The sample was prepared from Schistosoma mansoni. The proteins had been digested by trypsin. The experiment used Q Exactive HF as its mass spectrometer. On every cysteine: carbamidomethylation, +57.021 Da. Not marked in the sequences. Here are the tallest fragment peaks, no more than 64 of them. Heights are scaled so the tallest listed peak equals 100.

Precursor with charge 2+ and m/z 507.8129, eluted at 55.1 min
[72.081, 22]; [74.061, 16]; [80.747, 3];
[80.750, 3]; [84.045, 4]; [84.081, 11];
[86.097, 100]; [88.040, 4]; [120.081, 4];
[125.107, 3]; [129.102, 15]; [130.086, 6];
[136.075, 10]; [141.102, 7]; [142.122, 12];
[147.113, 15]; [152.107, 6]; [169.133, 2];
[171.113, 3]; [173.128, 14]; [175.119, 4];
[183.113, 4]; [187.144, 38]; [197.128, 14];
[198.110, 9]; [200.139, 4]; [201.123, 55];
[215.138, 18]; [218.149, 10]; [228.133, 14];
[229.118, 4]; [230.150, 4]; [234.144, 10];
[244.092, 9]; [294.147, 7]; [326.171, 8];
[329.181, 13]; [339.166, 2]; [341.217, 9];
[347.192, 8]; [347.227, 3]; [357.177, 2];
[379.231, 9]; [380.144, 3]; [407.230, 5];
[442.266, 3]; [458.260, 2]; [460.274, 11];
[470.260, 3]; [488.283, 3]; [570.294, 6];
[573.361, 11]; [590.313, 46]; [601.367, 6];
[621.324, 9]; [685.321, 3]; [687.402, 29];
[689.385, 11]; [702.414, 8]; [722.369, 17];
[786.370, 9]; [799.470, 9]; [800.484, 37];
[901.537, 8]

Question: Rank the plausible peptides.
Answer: LTINILEAK
ID confidence: very strong

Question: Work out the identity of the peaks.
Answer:
| m/z | ion |
|---|---|
| 86.097 | immonium L/I |
| 201.123 | y2-NH3 |
| 187.144 | a2 |
| 800.484 | y7 |
| 687.402 | y6 |
| 215.138 | b2 |
| 74.061 | immonium T |
| 147.113 | y1 |
| 129.102 | y1-H2O |
| 197.128 | b2-H2O |
| 228.133 | int(IN) |
| 329.181 | y3-H2O |
| 460.274 | y4 |
| 84.081 | immonium K-NH3 |
| 573.361 | y5 |
| 218.149 | y2 |
| 341.217 | int(INI) |
| 901.537 | y8 |
| 347.192 | y3 |
| 130.086 | y1-NH3 |
| 200.139 | y2-H2O |
| 84.045 | immonium E-H2O |
| 442.266 | b4 |
| 470.260 | int(NILE) |

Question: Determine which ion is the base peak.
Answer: The peak at m/z 86.097 belongs to immonium L/I, i.e. the immonium ion of leucine or isoleucine.

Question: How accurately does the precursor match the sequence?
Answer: The mass error is -0.8 ppm, as the calculated m/z is 507.8133.

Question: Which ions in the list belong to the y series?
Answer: y1, y2, y3, y4, y5, y6, y7 and y8.

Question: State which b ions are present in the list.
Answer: b2 and b4.